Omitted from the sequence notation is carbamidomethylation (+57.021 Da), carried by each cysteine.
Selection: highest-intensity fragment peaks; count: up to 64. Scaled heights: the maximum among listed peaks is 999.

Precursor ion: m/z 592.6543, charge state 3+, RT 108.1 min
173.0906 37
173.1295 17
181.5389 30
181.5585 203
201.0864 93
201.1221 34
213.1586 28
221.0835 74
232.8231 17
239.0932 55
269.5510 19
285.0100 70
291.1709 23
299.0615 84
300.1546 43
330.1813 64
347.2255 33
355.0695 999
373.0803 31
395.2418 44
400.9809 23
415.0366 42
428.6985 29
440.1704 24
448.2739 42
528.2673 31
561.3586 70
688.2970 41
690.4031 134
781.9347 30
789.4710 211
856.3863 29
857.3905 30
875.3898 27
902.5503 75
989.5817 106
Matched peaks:
- 347.2255: y3 +SLK
- 448.2739: y4 +T
- 561.3586: y5 +L
- 690.4031: y6 +E
- 789.4710: y7 +V
- 395.2418: y7++
- 902.5503: y8 +L
- 989.5817: y9 +S
- 201.0864: b2 +AE
- 300.1546: b3 +V
- 528.2673: b5 +VE
- 688.2970: b6 +C
- 856.3863: b8-H2O
- 173.0906: a2
- 857.3905: b8-H2O iso1
Ranking:
  AEVVECVSLVELTSLK - 0.99
PTMs: only the fixed ones
Precursor mass error: +1.4 ppm
Bonds covered: 11 of 15
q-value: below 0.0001
Taxon: Mus musculus
Measured neutral mass: 1774.941 Da
Order taken from the database: A1-E2, V4-E5, S14-K16

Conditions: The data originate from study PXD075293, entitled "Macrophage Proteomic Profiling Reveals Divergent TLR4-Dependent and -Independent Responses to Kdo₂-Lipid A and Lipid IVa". Sample: Mus musculus. Conditions of this sample: strain: immortalized bone-marrow-derived macrophages (iBMDM); material: cells; genotype: wild type; treatment: Pam3CSK4 priming then transfected Kdo2-lipid A (double stimulation); time: 6 h priming then 24 h transfection. The digestion used trypsin. The fragmentation method was HCD, and the measurements were made on LTQ Orbitrap Elite.